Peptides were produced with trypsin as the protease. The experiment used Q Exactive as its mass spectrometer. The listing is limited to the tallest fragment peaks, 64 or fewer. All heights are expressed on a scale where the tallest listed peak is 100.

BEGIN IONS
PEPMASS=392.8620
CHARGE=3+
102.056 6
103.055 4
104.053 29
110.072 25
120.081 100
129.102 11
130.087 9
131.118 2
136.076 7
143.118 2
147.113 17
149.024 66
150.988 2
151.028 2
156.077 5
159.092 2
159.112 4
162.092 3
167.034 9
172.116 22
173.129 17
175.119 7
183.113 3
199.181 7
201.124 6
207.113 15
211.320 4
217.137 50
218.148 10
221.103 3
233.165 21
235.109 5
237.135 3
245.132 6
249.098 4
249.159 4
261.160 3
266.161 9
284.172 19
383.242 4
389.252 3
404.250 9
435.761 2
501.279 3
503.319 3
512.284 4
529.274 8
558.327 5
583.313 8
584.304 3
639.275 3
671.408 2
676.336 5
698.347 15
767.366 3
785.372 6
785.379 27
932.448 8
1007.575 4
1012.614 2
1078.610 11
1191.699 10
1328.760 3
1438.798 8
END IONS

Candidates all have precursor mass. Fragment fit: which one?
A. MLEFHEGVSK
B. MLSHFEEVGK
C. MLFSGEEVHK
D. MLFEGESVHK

C, MLFSGEEVHK. How many b and y ions match? 3 for A, 3 for B, 8 for C and 6 for D.

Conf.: 99%
Labelled peaks: 147.113 y(1), 284.172 y(2), 383.242 y(3), 512.284 y(4), 698.347 y(6), 785.379 y(7), 932.448 y(8), 245.132 b(2), 129.102 y(1)-H2O, 130.087 y(1)-NH3, 266.161 y(2)-H2O, 767.366 y(7)-H2O, 217.137 a(2), 207.113 int FS-CO, 233.165 int LF-CO, 235.109 int FS, 237.135 int VH, 261.160 int LF, 102.056 Imm-E, 104.053 Imm-M, 110.072 Imm-H, 120.081 Imm-F